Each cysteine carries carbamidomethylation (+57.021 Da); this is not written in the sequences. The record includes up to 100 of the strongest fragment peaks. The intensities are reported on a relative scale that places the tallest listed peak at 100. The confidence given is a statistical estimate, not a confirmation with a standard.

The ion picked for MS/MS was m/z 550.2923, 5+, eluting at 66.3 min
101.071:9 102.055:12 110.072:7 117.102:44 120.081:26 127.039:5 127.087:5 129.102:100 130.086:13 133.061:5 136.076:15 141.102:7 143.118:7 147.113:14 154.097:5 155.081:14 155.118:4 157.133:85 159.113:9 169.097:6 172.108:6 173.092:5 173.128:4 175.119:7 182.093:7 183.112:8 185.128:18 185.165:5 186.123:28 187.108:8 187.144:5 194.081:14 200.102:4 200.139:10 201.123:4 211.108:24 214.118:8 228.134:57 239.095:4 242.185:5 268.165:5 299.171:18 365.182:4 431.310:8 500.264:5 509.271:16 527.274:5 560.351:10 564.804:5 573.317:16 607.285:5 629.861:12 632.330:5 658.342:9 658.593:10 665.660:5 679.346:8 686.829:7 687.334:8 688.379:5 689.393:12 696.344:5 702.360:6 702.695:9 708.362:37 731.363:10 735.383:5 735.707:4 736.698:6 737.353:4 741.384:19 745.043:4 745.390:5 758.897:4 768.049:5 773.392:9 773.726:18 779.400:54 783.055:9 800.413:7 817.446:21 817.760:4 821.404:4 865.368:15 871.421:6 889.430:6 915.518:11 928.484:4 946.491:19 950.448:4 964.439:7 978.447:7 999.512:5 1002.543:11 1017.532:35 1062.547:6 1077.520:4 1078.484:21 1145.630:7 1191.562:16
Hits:
- VQAINVSSRFEEEIKAEQEERKK: firm, 99%
Modifications: none; Molecular formula: C117H195N35O41; Share of listed intensity explained: 47%; Cleavages seen: 16 of 22; Protein: EF-hand domain-containing protein D2 (EFHD2, Q96C19); Residues: 198-220; Protein's organism: Homo sapiens; Residues the ladder does not order: V1-Q2, S8-E11, R21-K22
Ion assignments: 101.071 -> imm(Q); 102.055 -> imm(E); 120.081 -> imm(F); 129.102 -> y1-H2O; 130.086 -> y1-NH3; 147.113 -> y1; 200.139 -> a2; 211.108 -> b2-NH3; 228.134 -> b2; 299.171 -> b3; 431.310 -> y3; 500.264 -> y8-H2O++; 509.271 -> y8++; 560.351 -> y4; 564.804 -> y9-NH3++; 573.317 -> y9++; 629.861 -> y10++; 679.346 -> y16+++; 689.393 -> y5; 708.362 -> y17+++; 741.384 -> y18+++; 758.897 -> y12++; 779.400 -> y19+++; 817.446 -> y6; 928.484 -> y7-H2O; 946.491 -> y7; 999.512 -> y8-H2O; 1017.532 -> y8; 1145.630 -> y9

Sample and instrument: The sample is from Homo sapiens. The study maps proteome changes in primary human peripheral blood mononuclear cells upon inflammatory stimulation and subsequent dexamethasone treatment. This dataset holds the cytoplasmic protein fraction of untreated control cells from three donors, each analysed as four subsamples with two runs each. Experimental condition: material: peripheral blood mononuclear cells; treatment: untreated control; extract: cytoplasmic proteins; method: LC-MS/MS, Q Exactive. The proteins underwent trypsin digestion. How were the ions fragmented? By HCD.